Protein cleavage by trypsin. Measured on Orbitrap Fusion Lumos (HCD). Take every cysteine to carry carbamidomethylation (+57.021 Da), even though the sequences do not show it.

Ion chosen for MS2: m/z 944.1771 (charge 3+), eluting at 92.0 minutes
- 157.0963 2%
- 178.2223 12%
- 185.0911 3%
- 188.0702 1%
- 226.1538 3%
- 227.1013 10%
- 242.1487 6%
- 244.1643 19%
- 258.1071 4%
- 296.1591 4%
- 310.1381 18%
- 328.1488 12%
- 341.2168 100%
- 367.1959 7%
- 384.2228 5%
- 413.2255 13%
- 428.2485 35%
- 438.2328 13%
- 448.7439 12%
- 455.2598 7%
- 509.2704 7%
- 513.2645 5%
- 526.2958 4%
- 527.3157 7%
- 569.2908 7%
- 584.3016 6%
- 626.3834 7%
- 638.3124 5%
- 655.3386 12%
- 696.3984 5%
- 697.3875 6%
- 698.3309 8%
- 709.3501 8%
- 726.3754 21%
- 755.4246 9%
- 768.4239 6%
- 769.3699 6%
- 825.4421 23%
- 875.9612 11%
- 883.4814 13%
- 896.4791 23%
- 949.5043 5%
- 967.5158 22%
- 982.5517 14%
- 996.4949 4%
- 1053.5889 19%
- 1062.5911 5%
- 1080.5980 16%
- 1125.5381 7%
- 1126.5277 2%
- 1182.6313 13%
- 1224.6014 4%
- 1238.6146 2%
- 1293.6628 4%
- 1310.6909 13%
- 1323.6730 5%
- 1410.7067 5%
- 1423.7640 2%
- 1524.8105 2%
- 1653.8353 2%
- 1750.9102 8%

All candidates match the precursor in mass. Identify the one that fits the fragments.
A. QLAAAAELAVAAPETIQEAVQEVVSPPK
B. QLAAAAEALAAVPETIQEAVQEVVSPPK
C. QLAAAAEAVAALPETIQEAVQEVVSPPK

C fits best. b and y ions that find a matching peak: 22 for A, 22 for B and 25 for C.

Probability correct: 99%
Fragment matches:
244.1643: y(2) +PK
341.2168: y(3) +P
428.2485: y(4) +S
527.3157: y(5) +V
626.3834: y(6) +V
755.4246: y(7) +E
883.4814: y(8) +Q
982.5517: y(9) +V
1053.5889: y(10) +A
1182.6313: y(11) +E
1310.6909: y(12) +Q
1423.7640: y(13) +I
1524.8105: y(14) +T
1750.9102: y(16) +PE
875.9612: y(16) 2+
242.1487: b(2) +QL
384.2228: b(4) +AA
455.2598: b(5) +A
526.2958: b(6) +A
655.3386: b(7) +E
726.3754: b(8) +A
825.4421: b(9) +V
896.4791: b(10) +A
967.5158: b(11) +A
1080.5980: b(12) +L
226.1538: y(2)-H2O
1293.6628: y(12)-NH3
296.1591: b(3)-NH3
367.1959: b(4)-NH3
438.2328: b(5)-NH3
509.2704: b(6)-NH3
638.3124: b(7)-NH3
709.3501: b(8)-NH3
949.5043: b(11)-H2O
1062.5911: b(12)-H2O
157.0963: int. SP-CO
185.0911: int. SP
227.1013: int. PE
258.1071: int. QE
310.1381: int. PET-H2O
328.1488: int. PET
569.2908: int. PETIQ
698.3309: int. PETIQE